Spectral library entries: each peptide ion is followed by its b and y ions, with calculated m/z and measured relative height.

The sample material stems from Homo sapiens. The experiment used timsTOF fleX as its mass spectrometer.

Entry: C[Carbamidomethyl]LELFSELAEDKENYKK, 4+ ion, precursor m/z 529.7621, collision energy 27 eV
879.392   100 b7, 924.479   78 y7, 992.476   53 b8, 1053.521   20 y8, 1124.558   49 y9

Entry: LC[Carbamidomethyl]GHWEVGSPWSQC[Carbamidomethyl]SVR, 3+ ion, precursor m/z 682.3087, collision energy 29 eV
882.393   56 b7, 922.420   100 y7, 939.414   82 b8, 1019.473   47 y8, 1026.446   60 b9

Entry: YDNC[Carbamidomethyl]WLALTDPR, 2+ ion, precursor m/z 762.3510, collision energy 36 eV
785.452   26 y7, 852.334   23 b6, 923.372   23 b7, 971.531   100 y8, 1036.456   27 b8,
1131.562   18 y9

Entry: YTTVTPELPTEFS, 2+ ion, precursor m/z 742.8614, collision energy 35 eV
483.209   70 y4, 693.345   71 y6, 905.461   58 b8, 919.441   100 y8, 1002.514   14 b9,
1020.488   41 y9, 1103.562   75 b10, 1119.557   16 y10, 1232.604   54 b11

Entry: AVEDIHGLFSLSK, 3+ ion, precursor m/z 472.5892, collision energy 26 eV
623.327   95 y11++, 635.327   100 b12++, 694.413   45 y6, 888.494   51 y8, 1116.605   43 y10

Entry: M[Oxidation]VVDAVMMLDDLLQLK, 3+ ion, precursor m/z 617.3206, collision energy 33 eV
844.477   29 y7, 893.393   82 b8, 957.562   76 y8, 1006.477   86 b9, 1088.602   100 y9

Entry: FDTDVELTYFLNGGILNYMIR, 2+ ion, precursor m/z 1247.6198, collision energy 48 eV
820.372   67 b7, 921.420   100 b8, 922.518   77 y7, 979.539   60 y8, 1036.561   92 y9,
1084.483   60 b9, 1150.604   85 y10

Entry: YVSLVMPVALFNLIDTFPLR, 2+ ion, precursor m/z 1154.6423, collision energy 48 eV
861.483   64 y7, 889.485   15 b8, 960.522   71 b9, 974.567   55 y8, 1073.606   31 b10,
1088.610   100 y9

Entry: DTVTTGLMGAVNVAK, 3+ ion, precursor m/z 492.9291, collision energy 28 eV
575.267   37 b6, 688.351   100 b7, 789.429   22 y8, 959.534   7 y10, 1060.582   7 y11

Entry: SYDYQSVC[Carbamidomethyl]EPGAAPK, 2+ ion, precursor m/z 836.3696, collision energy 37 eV
829.387   26 y8, 928.456   39 y9, 1003.383   56 b8, 1015.488   100 y10, 1143.546   100 y11

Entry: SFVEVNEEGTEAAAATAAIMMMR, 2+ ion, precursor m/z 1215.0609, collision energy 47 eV
823.399   18 y7, 924.446   73 y8, 934.415   100 b8, 991.437   71 b9, 995.484   66 y9,
1066.521   52 y10, 1092.484   55 b10, 1137.558   66 y11, 1208.595   16 y12, 1221.527   44 b11

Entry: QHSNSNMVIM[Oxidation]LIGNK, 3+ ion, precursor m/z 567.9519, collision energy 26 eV
787.395   70 y14++, 804.465   80 y7, 898.384   100 b8, 903.533   52 y8, 1011.468   17 b9,
1034.574   16 y9

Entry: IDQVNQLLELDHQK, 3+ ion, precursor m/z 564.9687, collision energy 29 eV
698.347   70 b6, 790.407   14 y13++, 811.431   64 b7, 882.468   100 y7, 924.515   16 b8,
995.552   99 y8, 1053.557   73 b9